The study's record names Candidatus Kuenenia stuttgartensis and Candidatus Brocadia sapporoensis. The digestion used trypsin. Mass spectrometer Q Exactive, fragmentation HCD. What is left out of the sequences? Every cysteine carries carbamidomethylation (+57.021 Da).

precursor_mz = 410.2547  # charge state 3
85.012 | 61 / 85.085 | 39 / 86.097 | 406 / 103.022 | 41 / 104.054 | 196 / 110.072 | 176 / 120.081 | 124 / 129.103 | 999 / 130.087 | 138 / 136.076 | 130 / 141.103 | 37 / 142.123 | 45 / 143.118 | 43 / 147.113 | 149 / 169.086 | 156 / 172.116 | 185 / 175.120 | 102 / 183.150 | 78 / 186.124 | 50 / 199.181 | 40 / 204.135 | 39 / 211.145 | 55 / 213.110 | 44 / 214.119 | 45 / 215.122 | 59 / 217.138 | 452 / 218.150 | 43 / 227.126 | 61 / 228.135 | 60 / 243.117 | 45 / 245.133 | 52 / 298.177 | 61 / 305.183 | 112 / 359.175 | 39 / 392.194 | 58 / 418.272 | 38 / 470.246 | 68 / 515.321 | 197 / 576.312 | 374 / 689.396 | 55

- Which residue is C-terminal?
  The residue is lysine (K).

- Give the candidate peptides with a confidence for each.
  KMINVKPLSAK
Match probability: 99%

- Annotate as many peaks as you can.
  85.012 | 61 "n/a" / 85.085 | 39 "n/a" / 86.097 | 406 "L/I immonium" / 103.022 | 41 "n/a" / 104.054 | 196 "M immonium" / 110.072 | 176 "n/a" / 120.081 | 124 "n/a" / 129.103 | 999 "y1-H2O" / 130.087 | 138 "y1-NH3" / 136.076 | 130 "n/a" / 141.103 | 37 "n/a" / 142.123 | 45 "n/a" / 143.118 | 43 "n/a" / 147.113 | 149 "y1" / 169.086 | 156 "n/a" / 172.116 | 185 "n/a" / 175.120 | 102 "n/a" / 183.150 | 78 "n/a" / 186.124 | 50 "n/a" / 199.181 | 40 "n/a" / 204.135 | 39 "n/a" / 211.145 | 55 "n/a" / 213.110 | 44 "n/a" / 214.119 | 45 "n/a" / 215.122 | 59 "n/a" / 217.138 | 452 "n/a" / 218.150 | 43 "y2" / 227.126 | 61 "n/a" / 228.135 | 60 "n/a" / 243.117 | 45 "b2-NH3" / 245.133 | 52 "n/a" / 298.177 | 61 "internal PLS" / 305.183 | 112 "y3" / 359.175 | 39 "internal MIN" / 392.194 | 58 "n/a" / 418.272 | 38 "y4" / 470.246 | 68 "b4-NH3" / 515.321 | 197 "y5" / 576.312 | 374 "n/a" / 689.396 | 55 "n/a"

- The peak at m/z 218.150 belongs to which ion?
  At m/z 218.150: y2, corresponding to the last 2 residues (AK), charge 1+.

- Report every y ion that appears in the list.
  y1, y2, y3, y4 and y5.